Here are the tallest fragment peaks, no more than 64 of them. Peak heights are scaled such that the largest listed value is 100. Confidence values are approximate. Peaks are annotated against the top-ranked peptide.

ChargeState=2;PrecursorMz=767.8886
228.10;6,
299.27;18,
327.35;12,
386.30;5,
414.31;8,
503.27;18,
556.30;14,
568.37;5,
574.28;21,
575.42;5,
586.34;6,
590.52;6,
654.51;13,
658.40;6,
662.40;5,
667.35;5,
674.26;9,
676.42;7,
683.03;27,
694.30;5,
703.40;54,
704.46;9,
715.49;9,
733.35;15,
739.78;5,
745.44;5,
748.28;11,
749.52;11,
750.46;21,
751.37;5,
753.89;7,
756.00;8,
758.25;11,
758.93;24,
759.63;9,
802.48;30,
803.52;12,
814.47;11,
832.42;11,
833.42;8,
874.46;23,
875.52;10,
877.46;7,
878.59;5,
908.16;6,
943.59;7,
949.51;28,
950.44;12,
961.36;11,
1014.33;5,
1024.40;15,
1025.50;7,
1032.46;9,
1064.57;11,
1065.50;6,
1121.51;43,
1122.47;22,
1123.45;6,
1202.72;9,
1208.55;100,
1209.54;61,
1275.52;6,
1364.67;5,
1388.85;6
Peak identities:
1208.55 y11
1209.54 y11+i
703.40 y6
1121.51 y10
802.48 y7
949.51 y8
683.03 y13^2
758.93 p-18^2
1122.47 y10+i
574.28 y5
503.27 y4
299.27 a4
733.35 b8
556.30 y5-18
654.51 y12^2
327.35 b4
950.44 y8+i
803.52 y7+i
832.42 b9
814.47 b9-18
961.36 b10
1064.57 y9
1032.46 b11
704.46 y6+i
414.31 b5
943.59 b10-18
1388.85 b14
1065.50 y9+i
228.10 b3
1275.52 b13
586.34 b7
568.37 b7-18
575.42 y5+i
386.30 a5
1364.67 y13
What it could be:
  GLGVSGDFVEANELK (0.99)
PTMs: none
Calculated monoisotopic mass: 1533.7675 Da
Mass error: -3.2 ppm
Intensity explained: 72%
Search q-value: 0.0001
Residues whose order the peaks leave open: G1-L2, N12-E13

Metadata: Species listed for the study: Bathymodiolus thermophilus and Bathymodiolus azoricus. Sample conditions: material: gill tissue. Proteins were digested with trypsin. Fragment masses are of low resolution, good to about 0.5 m/z.